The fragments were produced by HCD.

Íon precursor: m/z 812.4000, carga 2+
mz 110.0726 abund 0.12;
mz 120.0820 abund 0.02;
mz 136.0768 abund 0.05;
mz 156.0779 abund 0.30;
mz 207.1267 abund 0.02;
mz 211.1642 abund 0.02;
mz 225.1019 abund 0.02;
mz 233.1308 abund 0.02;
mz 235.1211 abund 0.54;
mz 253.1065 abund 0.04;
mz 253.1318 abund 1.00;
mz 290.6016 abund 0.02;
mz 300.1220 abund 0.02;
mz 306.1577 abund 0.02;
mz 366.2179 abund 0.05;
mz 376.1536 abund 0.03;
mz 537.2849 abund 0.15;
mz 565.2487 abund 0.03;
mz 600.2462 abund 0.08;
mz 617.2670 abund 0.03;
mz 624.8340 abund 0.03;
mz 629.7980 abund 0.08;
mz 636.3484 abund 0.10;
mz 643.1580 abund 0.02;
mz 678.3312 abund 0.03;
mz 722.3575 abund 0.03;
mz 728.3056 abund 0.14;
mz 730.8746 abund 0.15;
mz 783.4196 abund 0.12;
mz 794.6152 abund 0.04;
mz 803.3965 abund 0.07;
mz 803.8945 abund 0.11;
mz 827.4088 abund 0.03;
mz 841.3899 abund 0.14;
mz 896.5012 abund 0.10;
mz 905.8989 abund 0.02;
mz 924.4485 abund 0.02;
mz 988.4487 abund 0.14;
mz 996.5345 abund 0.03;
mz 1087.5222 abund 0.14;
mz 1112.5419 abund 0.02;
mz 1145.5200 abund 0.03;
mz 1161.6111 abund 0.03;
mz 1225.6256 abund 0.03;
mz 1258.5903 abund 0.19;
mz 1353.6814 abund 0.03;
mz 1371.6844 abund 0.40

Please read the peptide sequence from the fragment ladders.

Converting the precursor at m/z 812.4000 (2+) to neutral mass gives 1622.785 Da.

y series, read from the C-terminus, starting from water plus a proton (19.018):
y1 156.0779: +137.0601 = H
y2 253.1318: +97.0539 = P
y3 366.2179: +113.0861 = L/I
y5 537.2849: +171.0670 = a gap, perhaps G + N
y6 636.3484: +99.0635 = V
y7 783.4196: +147.0712 = F
y8 896.5012: +113.0816 = L/I
y10 1161.6111: +265.1099 = a gap, perhaps H + Q
MH+ minus the last y ion: 462.18 = a stretch of undetermined residues

b ions in order from the N-terminus, measured from a proton (1.007):
b 376.1536: +375.1463 = a stretch of undetermined residues
b 600.2462: +224.0926 = a gap, perhaps H + S
b 728.3056: +128.0594 = Q
b 841.3899: +113.0843 = L/I
b 988.4487: +147.0588 = F
b 1087.5222: +99.0735 = V
b 1258.5903: +171.0681 = a gap, perhaps G + N
b 1371.6844: +113.0941 = L/I
Final b -> MH+ less water: 234.10 = a gap, perhaps A + Y, or F + S, or H + P

The complement of y 1161.6111 lies 87.04 from b 376.1536: S
The complement of y 1161.6111 lies 137.06 from b 600.2462: H

These steps get as far as <375.1463>SHQLFV<171.0681>LPH, leaving the gaps open. Any L could be I.

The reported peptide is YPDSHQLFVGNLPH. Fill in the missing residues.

Gap 375.1463 -> YPD (375.143)
Gap 171.0681 -> GN (171.064)
Its calculated mass is 1622.784 Da, and the precursor gives 1622.785.

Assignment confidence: high, 99%
Fragment annotation:
mz,ion
253.1318,y2
235.1211,y2-H2O
1371.6844,b12
156.0779,y1
1258.5903,b11
730.8746,y13(2+)
537.2849,y5
1087.5222,b9
841.3899,b7
728.3056,b6
988.4487,b8
783.4196,y7
110.0726,immonium H
803.8945,p-NH3(2+)
636.3484,y6
896.5012,y8
600.2462,b5
629.7980,b11(2+)
803.3965,p-H2O(2+)
136.0768,immonium Y
366.2179,y3
376.1536,b3
1353.6814,b12-H2O
624.8340,y11(2+)
722.3575,y13-NH3(2+)
1161.6111,y10
300.1220,PDS internal
233.1308,a2
120.0820,immonium F
225.1019,SH internal